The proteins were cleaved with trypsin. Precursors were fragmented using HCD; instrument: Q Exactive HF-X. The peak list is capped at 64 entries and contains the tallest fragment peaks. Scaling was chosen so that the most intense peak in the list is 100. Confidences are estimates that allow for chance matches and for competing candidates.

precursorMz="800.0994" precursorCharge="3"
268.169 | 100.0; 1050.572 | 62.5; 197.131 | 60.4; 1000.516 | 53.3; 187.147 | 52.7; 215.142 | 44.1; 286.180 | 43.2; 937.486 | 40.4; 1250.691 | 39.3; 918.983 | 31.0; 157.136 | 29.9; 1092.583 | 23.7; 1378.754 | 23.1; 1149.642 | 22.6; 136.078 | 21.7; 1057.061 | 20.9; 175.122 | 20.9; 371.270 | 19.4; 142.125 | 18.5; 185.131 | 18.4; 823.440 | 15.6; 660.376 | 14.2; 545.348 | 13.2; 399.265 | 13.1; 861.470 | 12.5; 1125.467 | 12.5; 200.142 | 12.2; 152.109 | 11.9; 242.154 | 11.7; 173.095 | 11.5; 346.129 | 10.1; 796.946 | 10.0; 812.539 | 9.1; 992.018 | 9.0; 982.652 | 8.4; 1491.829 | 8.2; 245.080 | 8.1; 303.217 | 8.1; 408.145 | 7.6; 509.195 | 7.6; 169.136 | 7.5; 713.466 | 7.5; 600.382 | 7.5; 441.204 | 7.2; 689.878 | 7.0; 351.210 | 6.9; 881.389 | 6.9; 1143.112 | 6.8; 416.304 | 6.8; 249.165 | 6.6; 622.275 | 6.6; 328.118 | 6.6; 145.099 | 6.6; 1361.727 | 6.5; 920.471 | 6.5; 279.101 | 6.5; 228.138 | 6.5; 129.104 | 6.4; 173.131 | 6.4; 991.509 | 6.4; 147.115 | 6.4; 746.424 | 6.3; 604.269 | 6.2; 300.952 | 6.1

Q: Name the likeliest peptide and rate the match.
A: LTALYDETLQTVLNYDEIKR
Probability correct: 0.99
Also possible: nothing close

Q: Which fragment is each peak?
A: 175.122 = y1 +R, 303.217 = y2 +K, 416.304 = y3 +I, 545.348 = y4 +E, 660.376 = y5 +D, 823.440 = y6 +Y, 937.486 = y7 +N, 1050.572 = y8 +L, 1149.642 = y9 +V, 1250.691 = y10 +T, 1378.754 = y11 +Q, 689.878 = y11 2+, 1491.829 = y12 +L, 746.424 = y12 2+, 796.946 = y13 2+ +T, 861.470 = y14 2+ +E, 918.983 = y15 2+ +D, 1000.516 = y16 2+ +Y, 1057.061 = y17 2+ +L, 1092.583 = y18 2+ +A, 1143.112 = y19 2+ +T, 215.142 = b2 +LT, 286.180 = b3 +A, 399.265 = b4 +L, 200.142 = y3-NH3 2+, 1361.727 = y11-NH3, 991.509 = y16-H2O 2+, 197.131 = b2-H2O, 268.169 = b3-H2O, 187.147 = a2, 371.270 = a4, 145.099 = internal TA-CO, 157.136 = internal AL-CO, 173.095 = internal TA, 185.131 = internal AL, 228.138 = internal LN, 242.154 = internal LQ, 245.080 = internal DE, 279.101 = internal YD, 328.118 = internal DET-H2O, 346.129 = internal DET, 408.145 = internal YDE, 509.195 = internal YDET, 136.078 = Imm-Y, 992.018 = y16-H2O 2+ isotope

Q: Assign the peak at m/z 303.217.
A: The ion at m/z 303.217 is y2, corresponding to the last 2 residues (KR), charge 1+.

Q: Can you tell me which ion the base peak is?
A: For m/z 268.169, the assignment is b3-H2O: the first 3 residues (LTA), charge 1+ after loss of water.

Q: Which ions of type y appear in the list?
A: y1, y2, y3, y4, y5, y6, y7, y8, y9, y10, y11, y12, y13, y14, y15, y16, y17, y18 and y19.

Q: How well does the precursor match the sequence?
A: The expected m/z is 800.0882, making the error +14.0 ppm.